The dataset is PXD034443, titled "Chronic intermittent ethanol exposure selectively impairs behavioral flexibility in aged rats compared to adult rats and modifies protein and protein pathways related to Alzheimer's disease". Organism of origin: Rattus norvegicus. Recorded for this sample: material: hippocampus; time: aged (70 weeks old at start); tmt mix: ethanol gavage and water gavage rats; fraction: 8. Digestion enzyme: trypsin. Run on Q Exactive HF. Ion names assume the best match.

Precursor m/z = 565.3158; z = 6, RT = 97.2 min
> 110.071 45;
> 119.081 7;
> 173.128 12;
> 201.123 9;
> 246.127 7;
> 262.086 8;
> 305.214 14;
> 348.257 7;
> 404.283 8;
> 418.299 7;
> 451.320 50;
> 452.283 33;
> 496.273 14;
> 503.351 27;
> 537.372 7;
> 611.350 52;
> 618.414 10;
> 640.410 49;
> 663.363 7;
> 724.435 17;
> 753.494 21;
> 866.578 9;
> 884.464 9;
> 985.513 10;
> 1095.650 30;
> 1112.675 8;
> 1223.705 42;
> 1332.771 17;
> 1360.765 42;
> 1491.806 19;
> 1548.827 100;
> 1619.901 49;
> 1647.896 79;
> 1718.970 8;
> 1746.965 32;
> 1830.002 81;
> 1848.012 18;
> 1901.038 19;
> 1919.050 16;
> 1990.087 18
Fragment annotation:
  451.320 y1 +K[TMTpro]
  611.350 y2 +C[Carbamidomethyl]
  724.435 y3 +L
  884.464 y4 +C[Carbamidomethyl]
  985.513 y5 +T
  404.283 b1 +[TMTpro]-V
  503.351 b2 +V
  640.410 b3 +H
  753.494 b4 +L
  866.578 b5 +L
  1095.650 b7 +ND
  1223.705 b8 +Q
  1360.765 b9 +H
  1491.806 b10 +M
  1548.827 b11 +G
  1647.896 b12 +V
  1746.965 b13 +V
  1848.012 b14 +T
  1919.050 b15 +A
  1990.087 b16 +A
  1830.002 b14-18
  1901.038 b15-18
  1332.771 a9
  1619.901 a12
  1718.970 a13
  173.128 VT-28 internal
  201.123 VT internal
  262.086 TC[Carbamidomethyl] internal
  110.071 Imm-H
  305.214 whole tag
Match: [TMTpro]-VVHLLNDQHMGVVTAAVSLITC[Carbamidomethyl]LC[Carbamidomethyl]K[TMTpro]
Conf.: 99%
Next best: -
Chemical formula: C136[13C]14H254N36[15N]4O41S3
Intensity explained: 89%
Bond coverage: 20 of 24
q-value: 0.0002
Protein: AP-2 complex subunit alpha (Ap2a1, A0A8I6A4J2)
Precursor neutral mass: 3385.851 Da
Order not fixed by the main ion series: N6-D7, V17-I20